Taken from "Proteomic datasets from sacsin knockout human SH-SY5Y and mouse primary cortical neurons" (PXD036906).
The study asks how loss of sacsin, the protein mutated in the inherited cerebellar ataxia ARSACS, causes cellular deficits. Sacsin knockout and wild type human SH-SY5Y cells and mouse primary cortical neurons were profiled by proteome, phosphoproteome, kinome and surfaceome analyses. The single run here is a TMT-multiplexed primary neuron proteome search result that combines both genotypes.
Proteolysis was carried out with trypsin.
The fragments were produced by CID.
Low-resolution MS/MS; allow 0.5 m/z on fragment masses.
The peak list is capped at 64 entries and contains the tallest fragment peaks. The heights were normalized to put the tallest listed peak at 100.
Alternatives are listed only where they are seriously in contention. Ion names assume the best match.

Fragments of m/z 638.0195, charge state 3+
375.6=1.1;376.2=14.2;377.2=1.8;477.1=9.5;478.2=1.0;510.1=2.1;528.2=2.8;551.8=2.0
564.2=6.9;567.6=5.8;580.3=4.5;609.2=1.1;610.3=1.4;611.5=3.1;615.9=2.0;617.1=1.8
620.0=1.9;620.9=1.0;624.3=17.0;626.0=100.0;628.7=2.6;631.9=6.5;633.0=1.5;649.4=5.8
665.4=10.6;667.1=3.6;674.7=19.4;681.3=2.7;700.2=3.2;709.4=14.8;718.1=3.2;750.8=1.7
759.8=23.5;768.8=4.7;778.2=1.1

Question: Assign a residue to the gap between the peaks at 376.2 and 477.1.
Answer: The gap is 100.9, which matches threonine (T), residue mass 101.0.

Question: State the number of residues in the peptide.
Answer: The peptide has 12 residues.

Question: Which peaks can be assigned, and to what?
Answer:
b11-H2O^2+ 759.8
b9^2+ 674.7
b8^2+ 624.3
b10-H2O^2+ 709.4
y1 376.2
y4 665.4
y2 477.1
y3 564.2
y1 isotope 377.2
y2 isotope 478.2

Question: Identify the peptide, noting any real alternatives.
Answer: (+229.16)-EQYQQLDITSTK(+229.16) (prob. 99%)